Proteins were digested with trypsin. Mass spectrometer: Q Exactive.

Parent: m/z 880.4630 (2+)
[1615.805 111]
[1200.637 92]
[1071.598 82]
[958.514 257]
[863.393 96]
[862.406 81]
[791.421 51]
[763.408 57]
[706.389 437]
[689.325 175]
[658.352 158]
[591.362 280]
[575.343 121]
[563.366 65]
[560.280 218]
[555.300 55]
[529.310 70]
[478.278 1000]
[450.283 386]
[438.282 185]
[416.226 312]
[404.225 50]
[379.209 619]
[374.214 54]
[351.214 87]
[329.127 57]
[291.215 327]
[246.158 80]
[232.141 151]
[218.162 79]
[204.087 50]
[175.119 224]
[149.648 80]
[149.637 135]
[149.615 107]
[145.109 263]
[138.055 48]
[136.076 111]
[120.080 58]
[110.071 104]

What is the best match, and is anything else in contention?
#1 [iTRAQ4plex]-TQADELPAC[Carbamidomethyl]LLSAAR (confidence 99%)

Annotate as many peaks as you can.
145.109: cleaved tag
175.119: y1
218.162: a1
246.158: b1
374.214: b2
404.225: y4
560.280: b4
689.325: b5
958.514: y9
1071.598: y10
1200.637: y11